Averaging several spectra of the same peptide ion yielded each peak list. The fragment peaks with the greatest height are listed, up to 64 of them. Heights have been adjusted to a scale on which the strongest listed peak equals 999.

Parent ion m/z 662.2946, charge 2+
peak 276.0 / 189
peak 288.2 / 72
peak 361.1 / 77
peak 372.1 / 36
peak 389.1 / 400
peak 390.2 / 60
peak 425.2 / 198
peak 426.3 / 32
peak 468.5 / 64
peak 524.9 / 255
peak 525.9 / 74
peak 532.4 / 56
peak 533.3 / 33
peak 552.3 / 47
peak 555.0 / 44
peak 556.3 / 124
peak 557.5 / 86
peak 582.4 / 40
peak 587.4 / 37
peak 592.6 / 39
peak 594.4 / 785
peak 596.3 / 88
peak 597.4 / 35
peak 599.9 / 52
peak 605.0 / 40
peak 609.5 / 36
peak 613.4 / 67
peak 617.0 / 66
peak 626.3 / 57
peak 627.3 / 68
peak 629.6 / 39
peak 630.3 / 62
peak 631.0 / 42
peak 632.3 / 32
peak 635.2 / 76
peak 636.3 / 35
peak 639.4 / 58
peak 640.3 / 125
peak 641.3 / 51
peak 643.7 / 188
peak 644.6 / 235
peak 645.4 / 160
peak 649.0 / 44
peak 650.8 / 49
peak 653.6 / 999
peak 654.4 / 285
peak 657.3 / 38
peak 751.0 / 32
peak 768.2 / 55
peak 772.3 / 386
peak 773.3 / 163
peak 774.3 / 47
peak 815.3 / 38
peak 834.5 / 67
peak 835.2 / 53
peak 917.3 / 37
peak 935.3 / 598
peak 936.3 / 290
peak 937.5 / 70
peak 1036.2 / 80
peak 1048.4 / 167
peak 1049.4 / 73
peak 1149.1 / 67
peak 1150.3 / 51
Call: C[+57.0215]DIYDTMHLR 99%
Mods: carbamidomethylation on C1
Formula: C55H86N16O18S2
Intensity explained: 56%
Protein: NADH dehydrogenase [ubiquinone] 1 alpha subcomplex subunit 9, mitochondrial (Ndufa9, Q5BK63)
Residues: 86-95
Species: Rattus norvegicus
Residues the ladder does not order: C1-D2, L9-R10
Annotation: b2 at 276.0 | y2 at 288.2 | a3 at 361.1 | b3 at 389.1 | b3 isotope at 390.2 | y3 at 425.2 | y3 isotope at 426.3 | y8++ at 524.9 | b4 at 552.3 | y4 at 556.3 | y5-NH3 at 640.3 | y5-NH3 isotope at 641.3 | precursor-H2O++ at 653.6 | y5 at 657.3 | b6 at 768.2 | y6 at 772.3 | y6 isotope at 773.3 | y7-H2O at 917.3 | y7 at 935.3 | y7 isotope at 936.3 | b8 at 1036.2 | y8 at 1048.4 | y8 isotope at 1049.4

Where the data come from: Sample source (organism): Rattus norvegicus. Fragmentation method: CID. Expect fragment mass errors of up to 0.5 m/z.